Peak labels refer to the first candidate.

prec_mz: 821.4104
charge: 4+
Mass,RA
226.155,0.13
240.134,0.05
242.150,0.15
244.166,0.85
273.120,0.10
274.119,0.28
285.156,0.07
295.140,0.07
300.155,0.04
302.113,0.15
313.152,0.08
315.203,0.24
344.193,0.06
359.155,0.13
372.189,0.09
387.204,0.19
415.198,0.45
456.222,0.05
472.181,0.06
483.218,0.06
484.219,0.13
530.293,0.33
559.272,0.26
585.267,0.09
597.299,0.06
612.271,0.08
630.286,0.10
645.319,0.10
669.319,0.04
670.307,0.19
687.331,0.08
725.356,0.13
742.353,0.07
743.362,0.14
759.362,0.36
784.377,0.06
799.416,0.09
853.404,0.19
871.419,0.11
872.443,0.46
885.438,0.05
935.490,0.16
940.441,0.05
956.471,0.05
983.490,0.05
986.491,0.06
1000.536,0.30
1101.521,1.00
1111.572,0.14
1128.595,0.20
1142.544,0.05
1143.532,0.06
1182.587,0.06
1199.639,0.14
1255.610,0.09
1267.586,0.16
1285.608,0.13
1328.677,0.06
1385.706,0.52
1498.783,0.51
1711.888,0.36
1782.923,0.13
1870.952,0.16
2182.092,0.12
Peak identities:
ion	m/z
y2	244.166
y3	315.203
y5	530.293
y6	645.319
y7	759.362
y8	872.443
y9	1000.536
y10	1128.595
y11	1199.639
y12	1328.677
y13	1385.706
y14	1498.783
y16	1711.888
y17	1782.923
y18 2+	935.490
y21	2182.092
b3	302.113
b4	415.198
b6	630.286
b7	743.362
b9	986.491
b10	1101.521
b12	1285.608
y2-H2O	226.155
y10-NH3	1111.572
b6-H2O	612.271
b7-H2O	725.356
b12-H2O	1267.586
a3	274.119
a4	387.204
IQ internal	242.150
SAN internal	273.120
ANV internal	285.156
PSQ-H2O internal	295.140
LGE internal	300.155
PSQ internal	313.152
KDD internal	359.155
SANV internal	372.189
Match: N[Ammonia-loss]GFIQSLKDDPSQSANVLGEAQKLNDSQAPK
How sure: 0.70
Neutral mass: 3281.612 Da

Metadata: The sample analysed here came from Saccharomyces cerevisiae. The study examines how the mitochondrial outer membrane receptor Tom70 recruits cytosolic chaperones and protects the cytosol from mitochondrial precursor stress. This dataset is a GFP-Trap co-immunoprecipitation of a Tah1-related bait from yeast lysates analysed by LC-MS/MS to identify interaction partners. The sample: material: cell lysate; extract: GFP-Trap immunoprecipitate. Digestion protease: trypsin. Acquired on Q Exactive HF. Where isotope peaks gave a fragment's charge, it was converted to its singly charged m/z.